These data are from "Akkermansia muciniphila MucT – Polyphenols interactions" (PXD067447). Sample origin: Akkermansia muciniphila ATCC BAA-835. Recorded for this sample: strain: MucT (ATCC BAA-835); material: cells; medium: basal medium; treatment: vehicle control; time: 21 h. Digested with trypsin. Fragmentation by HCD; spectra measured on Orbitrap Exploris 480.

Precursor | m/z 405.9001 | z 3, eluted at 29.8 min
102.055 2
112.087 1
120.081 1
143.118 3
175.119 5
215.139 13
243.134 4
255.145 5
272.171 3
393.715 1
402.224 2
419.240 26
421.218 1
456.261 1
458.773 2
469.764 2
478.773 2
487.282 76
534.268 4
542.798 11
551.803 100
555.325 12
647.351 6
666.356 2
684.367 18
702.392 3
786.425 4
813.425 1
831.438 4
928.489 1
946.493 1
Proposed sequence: IEGIRLDFPR (99%)
Mass error: +1.1 ppm
Matched intensity: 84%
Bond coverage: 8 of 9
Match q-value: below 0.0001
From protein: Ribosome hibernation promoting factor (Amuc_0999, B2UQU2)
Protein's organism: Akkermansia muciniphila
Order not fixed by the main ion series: I4-R5
Peaks accounted for: 175.119 [y1], 272.171 [y2], 419.240 [y3], 534.268 [y4], 647.351 [y5], 458.773 [y7(2+)], 487.282 [y8(2+)], 551.803 [y9(2+)], 243.134 [b2], 255.145 [y2-NH3], 786.425 [y6-NH3], 393.715 [y6-NH3(2+)], 478.773 [y8-NH3(2+)], 542.798 [y9-H2O(2+)], 215.139 [a2], 102.055 [imm(E)], 112.087 [imm(R-NH3)], 120.081 [imm(F)]